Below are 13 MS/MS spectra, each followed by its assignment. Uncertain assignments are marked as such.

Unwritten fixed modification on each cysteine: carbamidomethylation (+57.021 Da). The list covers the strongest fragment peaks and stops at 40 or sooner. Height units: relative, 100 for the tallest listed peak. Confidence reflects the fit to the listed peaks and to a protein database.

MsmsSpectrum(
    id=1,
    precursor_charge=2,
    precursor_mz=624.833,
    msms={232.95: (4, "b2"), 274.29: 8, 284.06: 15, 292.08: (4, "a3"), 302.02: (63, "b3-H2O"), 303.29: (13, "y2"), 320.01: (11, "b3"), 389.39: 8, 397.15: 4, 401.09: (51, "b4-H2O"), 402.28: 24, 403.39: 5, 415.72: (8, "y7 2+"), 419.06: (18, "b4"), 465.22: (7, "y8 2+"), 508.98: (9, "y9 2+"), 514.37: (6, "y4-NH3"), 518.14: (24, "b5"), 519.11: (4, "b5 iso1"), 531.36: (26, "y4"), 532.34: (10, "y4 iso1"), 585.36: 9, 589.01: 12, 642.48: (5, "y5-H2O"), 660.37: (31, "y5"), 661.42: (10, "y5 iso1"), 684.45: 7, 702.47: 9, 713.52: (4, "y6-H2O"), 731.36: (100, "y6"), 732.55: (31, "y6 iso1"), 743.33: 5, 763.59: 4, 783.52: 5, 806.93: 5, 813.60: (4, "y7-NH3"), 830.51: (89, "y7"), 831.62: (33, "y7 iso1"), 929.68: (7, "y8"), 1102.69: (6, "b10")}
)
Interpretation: [+27.9949]-GFSVVAEEVRK
Match confidence: 0.90
Bonds covered: 8 of 10

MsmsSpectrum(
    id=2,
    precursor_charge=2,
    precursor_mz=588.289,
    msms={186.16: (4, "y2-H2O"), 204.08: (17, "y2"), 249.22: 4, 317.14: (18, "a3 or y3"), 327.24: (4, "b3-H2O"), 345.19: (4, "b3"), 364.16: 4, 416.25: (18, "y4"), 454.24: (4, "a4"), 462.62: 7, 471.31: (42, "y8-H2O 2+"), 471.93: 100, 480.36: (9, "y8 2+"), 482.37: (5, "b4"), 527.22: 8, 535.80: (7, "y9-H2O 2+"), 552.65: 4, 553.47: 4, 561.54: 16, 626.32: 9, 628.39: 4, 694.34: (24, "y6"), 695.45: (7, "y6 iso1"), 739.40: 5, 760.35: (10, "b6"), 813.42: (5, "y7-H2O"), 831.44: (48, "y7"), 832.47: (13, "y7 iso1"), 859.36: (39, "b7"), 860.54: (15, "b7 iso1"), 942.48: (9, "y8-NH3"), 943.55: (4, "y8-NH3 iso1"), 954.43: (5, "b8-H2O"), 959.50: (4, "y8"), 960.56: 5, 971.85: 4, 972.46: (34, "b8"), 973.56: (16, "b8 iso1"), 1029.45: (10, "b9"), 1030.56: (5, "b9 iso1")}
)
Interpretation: SQ[+0.9840]QHDYVIGK
Match confidence: 0.80
Alternative assignments: SQQ[+0.9840]HDYVIGK (confidence 0.15)
Localization is not certain.

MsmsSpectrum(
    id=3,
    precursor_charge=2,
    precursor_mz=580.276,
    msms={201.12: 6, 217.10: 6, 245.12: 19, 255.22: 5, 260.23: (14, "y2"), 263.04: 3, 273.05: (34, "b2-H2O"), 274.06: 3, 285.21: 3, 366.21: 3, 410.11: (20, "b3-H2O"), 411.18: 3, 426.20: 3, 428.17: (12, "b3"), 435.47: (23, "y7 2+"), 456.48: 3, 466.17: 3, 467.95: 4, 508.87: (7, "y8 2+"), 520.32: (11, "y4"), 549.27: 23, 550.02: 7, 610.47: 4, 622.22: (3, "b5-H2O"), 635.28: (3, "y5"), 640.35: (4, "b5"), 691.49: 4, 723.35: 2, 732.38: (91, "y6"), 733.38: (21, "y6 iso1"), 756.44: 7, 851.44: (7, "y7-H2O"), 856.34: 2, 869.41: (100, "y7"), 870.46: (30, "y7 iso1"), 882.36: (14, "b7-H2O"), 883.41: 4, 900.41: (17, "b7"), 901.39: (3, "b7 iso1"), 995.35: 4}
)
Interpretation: [+42.0106]-TFHPDMEIK
Match confidence: 0.85
Bonds covered: 6 of 8

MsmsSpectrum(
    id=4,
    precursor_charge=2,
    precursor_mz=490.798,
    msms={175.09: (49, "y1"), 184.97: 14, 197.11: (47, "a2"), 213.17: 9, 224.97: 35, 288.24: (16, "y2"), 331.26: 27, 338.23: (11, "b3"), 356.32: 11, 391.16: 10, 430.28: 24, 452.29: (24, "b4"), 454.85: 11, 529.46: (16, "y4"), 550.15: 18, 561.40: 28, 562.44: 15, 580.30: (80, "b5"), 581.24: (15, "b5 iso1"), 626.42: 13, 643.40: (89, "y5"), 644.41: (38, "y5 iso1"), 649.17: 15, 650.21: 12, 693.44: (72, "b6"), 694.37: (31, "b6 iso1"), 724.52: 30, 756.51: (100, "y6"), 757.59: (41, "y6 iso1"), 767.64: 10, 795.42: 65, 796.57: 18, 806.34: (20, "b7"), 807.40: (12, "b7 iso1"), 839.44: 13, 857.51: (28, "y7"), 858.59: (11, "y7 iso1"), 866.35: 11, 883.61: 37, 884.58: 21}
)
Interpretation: [+26.0157]-PTINQLIR
Match confidence: 0.85
Bonds covered: 7 of 7

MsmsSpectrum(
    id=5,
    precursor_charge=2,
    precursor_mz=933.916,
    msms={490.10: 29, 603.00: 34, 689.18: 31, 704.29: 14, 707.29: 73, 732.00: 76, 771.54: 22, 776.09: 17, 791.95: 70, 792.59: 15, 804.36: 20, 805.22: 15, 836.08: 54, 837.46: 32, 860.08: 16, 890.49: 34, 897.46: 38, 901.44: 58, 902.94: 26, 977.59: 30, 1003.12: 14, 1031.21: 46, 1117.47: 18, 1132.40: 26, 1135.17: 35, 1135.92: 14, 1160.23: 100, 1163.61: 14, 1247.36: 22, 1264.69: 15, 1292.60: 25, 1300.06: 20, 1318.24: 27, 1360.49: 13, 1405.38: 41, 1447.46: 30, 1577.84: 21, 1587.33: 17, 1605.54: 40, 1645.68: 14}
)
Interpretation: no confident match

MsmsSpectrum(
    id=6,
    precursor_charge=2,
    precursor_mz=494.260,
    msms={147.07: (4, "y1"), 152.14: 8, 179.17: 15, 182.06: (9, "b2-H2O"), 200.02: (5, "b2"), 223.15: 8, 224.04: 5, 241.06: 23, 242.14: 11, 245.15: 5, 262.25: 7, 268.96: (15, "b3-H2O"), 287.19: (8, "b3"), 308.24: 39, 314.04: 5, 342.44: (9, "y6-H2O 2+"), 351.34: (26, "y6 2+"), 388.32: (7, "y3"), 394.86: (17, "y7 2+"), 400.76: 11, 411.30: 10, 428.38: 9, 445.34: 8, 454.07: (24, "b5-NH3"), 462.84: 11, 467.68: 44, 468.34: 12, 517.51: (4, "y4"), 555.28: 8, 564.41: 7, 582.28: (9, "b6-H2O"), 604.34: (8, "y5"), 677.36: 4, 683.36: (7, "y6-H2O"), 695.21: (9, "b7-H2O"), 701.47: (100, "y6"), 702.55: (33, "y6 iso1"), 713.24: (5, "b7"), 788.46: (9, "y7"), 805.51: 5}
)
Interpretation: [+27.9949]-NGSPSEIKK
Match confidence: 0.85
Bonds covered: 7 of 8

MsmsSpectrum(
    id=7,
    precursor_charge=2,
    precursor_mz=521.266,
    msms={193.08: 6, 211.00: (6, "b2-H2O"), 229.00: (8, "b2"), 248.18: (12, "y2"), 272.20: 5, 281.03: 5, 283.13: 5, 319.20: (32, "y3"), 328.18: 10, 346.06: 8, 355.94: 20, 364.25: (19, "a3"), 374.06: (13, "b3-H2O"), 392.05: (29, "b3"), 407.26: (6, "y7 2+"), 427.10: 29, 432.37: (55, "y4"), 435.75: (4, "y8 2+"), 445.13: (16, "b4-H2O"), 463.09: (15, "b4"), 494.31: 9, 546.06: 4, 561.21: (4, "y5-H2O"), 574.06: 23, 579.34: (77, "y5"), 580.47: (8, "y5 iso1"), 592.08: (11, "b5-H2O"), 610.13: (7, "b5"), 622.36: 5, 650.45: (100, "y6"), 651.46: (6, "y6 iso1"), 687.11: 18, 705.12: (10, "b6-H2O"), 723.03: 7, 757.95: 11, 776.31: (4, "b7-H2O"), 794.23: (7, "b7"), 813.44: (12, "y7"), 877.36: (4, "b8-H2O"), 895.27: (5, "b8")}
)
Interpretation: [+42.0106]-EGYAFIATK
Match confidence: 0.80

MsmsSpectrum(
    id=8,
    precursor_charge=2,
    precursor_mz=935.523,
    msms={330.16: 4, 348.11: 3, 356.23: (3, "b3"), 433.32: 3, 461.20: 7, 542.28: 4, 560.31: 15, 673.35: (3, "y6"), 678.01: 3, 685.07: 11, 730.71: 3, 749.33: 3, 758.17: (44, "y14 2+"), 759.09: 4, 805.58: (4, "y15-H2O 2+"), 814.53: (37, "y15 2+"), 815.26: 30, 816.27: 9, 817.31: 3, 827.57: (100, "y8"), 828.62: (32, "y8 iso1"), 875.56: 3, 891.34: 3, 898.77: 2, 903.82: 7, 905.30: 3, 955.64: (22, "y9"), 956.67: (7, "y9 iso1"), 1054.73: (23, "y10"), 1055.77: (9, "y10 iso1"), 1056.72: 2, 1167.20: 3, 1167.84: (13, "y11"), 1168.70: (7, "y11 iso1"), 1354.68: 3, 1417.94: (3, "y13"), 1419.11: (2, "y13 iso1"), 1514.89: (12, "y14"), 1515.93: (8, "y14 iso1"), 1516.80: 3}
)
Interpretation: [+27.9949]-VDIPSYLVKPGQTIGVR
Match confidence: 0.85
Bonds covered: 8 of 16

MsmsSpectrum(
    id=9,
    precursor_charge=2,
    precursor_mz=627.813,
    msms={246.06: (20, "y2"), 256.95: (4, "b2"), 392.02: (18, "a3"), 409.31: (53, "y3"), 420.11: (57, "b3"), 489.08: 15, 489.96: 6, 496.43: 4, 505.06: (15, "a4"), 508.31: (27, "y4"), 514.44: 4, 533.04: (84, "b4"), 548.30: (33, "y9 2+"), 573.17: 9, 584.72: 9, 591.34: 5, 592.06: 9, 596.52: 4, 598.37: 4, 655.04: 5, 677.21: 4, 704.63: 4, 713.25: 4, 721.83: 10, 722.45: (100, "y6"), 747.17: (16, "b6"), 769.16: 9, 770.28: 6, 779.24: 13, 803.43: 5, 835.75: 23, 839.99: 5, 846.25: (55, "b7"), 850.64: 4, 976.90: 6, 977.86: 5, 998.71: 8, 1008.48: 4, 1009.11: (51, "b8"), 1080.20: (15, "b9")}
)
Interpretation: [+27.9949]-MPYIVDVYAR
Match confidence: 0.90
Bonds covered: 8 of 9

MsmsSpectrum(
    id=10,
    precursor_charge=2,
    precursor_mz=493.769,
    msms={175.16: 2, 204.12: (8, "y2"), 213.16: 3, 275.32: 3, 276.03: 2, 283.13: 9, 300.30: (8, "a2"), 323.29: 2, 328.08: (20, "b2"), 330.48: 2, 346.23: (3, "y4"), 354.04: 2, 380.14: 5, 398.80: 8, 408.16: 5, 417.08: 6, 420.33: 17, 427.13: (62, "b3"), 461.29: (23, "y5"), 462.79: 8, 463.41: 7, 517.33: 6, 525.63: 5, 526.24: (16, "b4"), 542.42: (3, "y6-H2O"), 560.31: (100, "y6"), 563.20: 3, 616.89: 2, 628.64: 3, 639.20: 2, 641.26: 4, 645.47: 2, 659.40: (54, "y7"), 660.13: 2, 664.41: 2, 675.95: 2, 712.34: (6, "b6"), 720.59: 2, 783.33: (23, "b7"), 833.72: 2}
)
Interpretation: [+27.9949]-WLVVDAAGK
Match confidence: 0.90
Bonds covered: 6 of 8

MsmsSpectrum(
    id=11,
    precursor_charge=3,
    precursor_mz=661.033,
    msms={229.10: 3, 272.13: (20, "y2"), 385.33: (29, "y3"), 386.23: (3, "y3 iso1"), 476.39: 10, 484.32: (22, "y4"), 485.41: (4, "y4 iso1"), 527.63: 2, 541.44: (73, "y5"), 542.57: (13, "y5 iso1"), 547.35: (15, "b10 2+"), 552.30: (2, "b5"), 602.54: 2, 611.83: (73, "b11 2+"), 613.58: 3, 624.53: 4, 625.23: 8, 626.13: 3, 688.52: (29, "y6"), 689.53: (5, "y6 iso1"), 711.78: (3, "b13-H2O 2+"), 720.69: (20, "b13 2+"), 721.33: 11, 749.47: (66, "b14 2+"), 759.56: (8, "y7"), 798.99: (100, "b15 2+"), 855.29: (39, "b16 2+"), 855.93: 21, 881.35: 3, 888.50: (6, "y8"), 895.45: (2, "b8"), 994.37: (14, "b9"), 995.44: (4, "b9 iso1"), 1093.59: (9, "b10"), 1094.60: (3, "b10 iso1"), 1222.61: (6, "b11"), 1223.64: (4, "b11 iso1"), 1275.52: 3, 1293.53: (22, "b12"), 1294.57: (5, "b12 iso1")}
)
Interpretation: LPMPIVEN[+0.9840]VVEAFGVLPR
Match confidence: 0.95
Bonds covered: 10 of 17

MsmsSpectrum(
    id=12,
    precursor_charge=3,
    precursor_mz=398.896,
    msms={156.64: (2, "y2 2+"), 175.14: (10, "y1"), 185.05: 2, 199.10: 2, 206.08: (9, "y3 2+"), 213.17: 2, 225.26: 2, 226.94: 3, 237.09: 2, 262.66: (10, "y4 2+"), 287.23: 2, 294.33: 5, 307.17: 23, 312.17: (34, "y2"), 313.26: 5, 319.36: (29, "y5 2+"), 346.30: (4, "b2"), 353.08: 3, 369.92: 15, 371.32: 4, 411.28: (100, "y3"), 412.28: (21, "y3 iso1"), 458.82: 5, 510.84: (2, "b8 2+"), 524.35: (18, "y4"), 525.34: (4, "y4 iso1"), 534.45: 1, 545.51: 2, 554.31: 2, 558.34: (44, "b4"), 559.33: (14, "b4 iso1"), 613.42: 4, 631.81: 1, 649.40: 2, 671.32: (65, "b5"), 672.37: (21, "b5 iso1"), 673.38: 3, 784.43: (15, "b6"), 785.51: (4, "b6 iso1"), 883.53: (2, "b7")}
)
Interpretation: [+26.0157]-RYPDLIVHR
Match confidence: 0.85
Bonds covered: 6 of 8

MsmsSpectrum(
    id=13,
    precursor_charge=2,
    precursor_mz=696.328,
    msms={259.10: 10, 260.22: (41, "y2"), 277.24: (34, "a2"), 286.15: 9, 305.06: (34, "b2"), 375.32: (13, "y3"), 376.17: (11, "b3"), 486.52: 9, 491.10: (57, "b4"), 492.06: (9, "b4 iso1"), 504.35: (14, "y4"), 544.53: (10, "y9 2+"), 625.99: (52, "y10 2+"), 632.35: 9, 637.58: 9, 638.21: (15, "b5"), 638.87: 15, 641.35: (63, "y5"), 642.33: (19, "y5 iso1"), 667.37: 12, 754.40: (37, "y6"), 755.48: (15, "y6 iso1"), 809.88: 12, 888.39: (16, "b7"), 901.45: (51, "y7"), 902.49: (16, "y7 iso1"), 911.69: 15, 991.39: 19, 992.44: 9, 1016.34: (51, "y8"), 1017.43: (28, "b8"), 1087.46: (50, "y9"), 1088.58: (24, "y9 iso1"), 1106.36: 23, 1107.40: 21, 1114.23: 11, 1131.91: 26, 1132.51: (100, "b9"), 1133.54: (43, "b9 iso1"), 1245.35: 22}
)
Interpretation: [+26.0157]-DYADFLHEDLK
Match confidence: 0.85
Bonds covered: 9 of 10

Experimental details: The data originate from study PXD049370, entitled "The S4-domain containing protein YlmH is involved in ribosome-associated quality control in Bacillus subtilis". The sample under study is from Bacillus subtilis subsp. subtilis str. 168. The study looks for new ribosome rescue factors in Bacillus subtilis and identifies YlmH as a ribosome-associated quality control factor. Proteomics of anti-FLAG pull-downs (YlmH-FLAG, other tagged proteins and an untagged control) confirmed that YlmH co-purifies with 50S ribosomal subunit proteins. FLAG-tagged protein pulled down with anti-FLAG M2 beads from LB-grown cells, SDS-PAGE, in-gel trypsin digestion, C18 cleanup; Easy-nLC 1200, 50 cm C18 column, 60 min gradient, Q Exactive Plus, HCD, label-free. Protease used: trypsin. Note that the instrument was Q Exactive Plus. Fragment masses are of low resolution, good to about 0.5 m/z.